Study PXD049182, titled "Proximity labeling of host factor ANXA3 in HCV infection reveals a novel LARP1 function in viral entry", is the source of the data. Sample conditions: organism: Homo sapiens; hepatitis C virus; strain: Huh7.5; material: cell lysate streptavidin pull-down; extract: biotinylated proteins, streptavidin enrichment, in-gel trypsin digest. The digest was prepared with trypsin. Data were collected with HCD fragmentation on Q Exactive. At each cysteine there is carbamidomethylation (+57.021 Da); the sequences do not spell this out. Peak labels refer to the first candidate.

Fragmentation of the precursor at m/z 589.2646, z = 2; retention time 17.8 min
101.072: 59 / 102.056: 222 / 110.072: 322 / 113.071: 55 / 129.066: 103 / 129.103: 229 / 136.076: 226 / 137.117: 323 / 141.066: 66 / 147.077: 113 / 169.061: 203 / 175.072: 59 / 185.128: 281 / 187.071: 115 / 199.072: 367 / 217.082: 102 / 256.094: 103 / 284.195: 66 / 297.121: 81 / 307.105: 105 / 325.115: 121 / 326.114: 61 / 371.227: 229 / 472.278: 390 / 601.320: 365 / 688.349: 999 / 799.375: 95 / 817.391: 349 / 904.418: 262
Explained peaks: y1 = 185.128, y2 = 284.195, y3 = 371.227, y4 = 472.278, y5 = 601.320, y6 = 688.349, y7 = 817.391, y8 = 904.418, b2 = 187.071, y7-H2O = 799.375, b2-H2O = 169.061, b3-H2O = 256.094, a1 = 102.056, int SS-CO = 147.077, int SS = 175.072, int SE-H2O = 199.072, int SE = 217.082
Sequence: EGSSESETSVR(+10) (99%)
Calculated monoisotopic mass: 1176.5134 Da
Error: +1.1 ppm
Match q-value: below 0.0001
Precursor neutral mass: 1176.515 Da
Order not shown by the fragments: E1-G2